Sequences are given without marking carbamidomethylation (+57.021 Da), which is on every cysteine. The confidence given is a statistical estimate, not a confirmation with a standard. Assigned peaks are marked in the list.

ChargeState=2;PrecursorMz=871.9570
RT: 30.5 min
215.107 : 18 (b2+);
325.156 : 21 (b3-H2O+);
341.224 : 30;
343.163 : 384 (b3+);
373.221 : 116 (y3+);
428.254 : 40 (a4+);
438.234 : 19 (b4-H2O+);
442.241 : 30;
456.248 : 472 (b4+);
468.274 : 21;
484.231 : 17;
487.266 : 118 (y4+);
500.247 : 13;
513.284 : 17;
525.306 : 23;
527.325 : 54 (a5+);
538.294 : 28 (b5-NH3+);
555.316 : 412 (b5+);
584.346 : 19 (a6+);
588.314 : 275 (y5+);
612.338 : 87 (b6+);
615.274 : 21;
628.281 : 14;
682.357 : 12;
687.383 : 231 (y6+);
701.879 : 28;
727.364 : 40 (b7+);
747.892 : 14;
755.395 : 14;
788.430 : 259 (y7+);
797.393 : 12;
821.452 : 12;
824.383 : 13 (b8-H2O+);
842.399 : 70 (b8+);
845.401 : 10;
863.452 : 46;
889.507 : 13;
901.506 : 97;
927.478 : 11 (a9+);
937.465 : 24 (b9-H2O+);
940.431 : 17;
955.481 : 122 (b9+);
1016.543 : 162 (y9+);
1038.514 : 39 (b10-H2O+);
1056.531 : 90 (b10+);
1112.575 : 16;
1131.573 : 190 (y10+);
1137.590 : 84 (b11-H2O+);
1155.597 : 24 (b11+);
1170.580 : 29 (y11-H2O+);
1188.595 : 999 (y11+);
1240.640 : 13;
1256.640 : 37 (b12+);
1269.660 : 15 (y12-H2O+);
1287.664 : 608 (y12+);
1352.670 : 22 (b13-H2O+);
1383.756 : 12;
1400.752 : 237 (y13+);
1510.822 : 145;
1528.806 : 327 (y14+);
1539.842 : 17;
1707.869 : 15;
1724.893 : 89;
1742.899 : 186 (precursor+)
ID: DVQIVGDDLTVTNPTR
Est. probability: 99%
Not ruled out: n/a
Calculated monoisotopic mass: 1741.8846 Da
Precursor error: +8.5 ppm
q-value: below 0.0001
Residues whose order the peaks leave open: D1-V2, P14-R16

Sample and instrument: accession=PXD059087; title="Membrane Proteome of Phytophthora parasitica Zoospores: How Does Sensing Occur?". Sample: Phytophthora nicotianae. Sample conditions: material: zoospore flagella membrane fraction; time: zoospore stage; medium: V8 liquid medium, then 2% water agar for 7 days, zoospores released in water; extract: membrane-enriched (Mem-PER), SDS-PAGE gel band in-gel tryptic digest. Proteins were digested with trypsin. The spectra were recorded on timsTOF Pro.